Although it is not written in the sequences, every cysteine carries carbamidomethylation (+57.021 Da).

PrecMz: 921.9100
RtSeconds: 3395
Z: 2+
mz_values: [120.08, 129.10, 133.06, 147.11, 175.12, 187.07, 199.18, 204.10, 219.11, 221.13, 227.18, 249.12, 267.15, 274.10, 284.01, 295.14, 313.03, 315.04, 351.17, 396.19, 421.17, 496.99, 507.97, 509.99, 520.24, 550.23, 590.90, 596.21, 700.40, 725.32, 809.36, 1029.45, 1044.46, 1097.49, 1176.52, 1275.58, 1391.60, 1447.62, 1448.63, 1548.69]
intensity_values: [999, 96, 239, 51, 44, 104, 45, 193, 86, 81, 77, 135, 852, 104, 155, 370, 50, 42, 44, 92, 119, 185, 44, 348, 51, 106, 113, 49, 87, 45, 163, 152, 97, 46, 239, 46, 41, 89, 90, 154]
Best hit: FFTGDVFGYHGYTFAN [firm, 99%]
Modified residues: none
Precursor mass error: +0.3 ppm
Intensity explained: 72%
Backbone bonds with an ion: 10 of 15
Source protein: SUMO-activating enzyme subunit 1 (SAE1, Q9UBE0)
Species: Homo sapiens
Assigned peaks: F immonium = 120.08 | a2 = 267.15 | b2 = 295.14 | y10 = 1176.52 | y1 = 133.06 | y2 = 204.10 | y7 = 809.36 | y14 = 1548.69 | y9 = 1029.45 | int(FT) = 249.12 | int(FTGD) = 421.17 | b5-18 = 550.23 | int(TGD) = 274.10 | y2-17 = 187.07 | b3 = 396.19 | y13 = 1447.62 | int(FA) = 219.11 | int(FT-28) = 221.13 | y11 = 1275.58 | y3 = 351.17 | b12 = 1391.60

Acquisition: The sample is from Homo sapiens. Fragmentation = HCD.